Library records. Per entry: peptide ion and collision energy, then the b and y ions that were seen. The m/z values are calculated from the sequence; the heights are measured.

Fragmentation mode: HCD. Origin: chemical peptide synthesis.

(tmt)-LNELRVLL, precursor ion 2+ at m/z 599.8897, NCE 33
132.102 5 y1
245.186 17 y2
343.254 27 b1
344.254 4 y3
428.266 58 b5++
428.766 26 y7++
457.297 12 b2
477.800 21 b6++
500.355 8 y4
534.342 62 b7++
586.340 100 b3
613.440 79 y5
699.424 10 b4
742.482 4 y6
856.525 18 y7

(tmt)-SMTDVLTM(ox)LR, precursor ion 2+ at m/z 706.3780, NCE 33
175.119 50 y1
317.202 17 b1
664.317 100 b4
748.439 33 y6
763.386 33 b5
876.470 17 b6

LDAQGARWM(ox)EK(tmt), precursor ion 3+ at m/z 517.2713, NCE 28
229.118 31 b2
300.155 7 b3
376.276 4 y1
419.720 1 y4++
428.214 3 b4
497.771 6 y5++
505.318 3 y2
533.289 9 y6++
561.800 100 y7++
625.829 36 y8++
652.354 2 y3
661.348 72 y9++
712.374 1 b7
718.861 50 y10++

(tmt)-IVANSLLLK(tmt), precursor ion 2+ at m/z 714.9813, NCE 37
343.254 100 b1
376.276 82 y1
442.323 64 b2
489.360 50 y2
513.360 36 b3
602.444 43 y3
627.403 26 b4
802.560 22 y5
827.519 42 b6
916.603 30 y6
940.603 42 b7
987.640 41 y7
1053.687 18 b8
1086.708 47 y8

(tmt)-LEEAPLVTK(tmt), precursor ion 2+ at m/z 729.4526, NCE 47
343.254 94 b1
376.276 53 y1
472.297 100 b2
477.323 50 y2
576.392 20 y3
601.339 93 b3
672.377 42 b4
689.476 5 y4
769.429 13 b5
786.529 16 y5
857.566 3 y6
882.513 9 b6
981.582 2 b7

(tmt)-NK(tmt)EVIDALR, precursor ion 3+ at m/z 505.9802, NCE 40
175.119 71 y1
288.203 3 y2
344.213 6 b1
351.239 4 b2++
359.240 57 y3
415.760 34 b3++
465.295 27 b4++
474.267 6 y4
521.837 9 b5++
579.350 100 b6++
586.864 4 y8++
587.351 8 y5
614.869 16 b7++
671.411 8 b8++
686.420 9 y6
815.462 6 y7
830.514 2 b3
1157.693 3 b6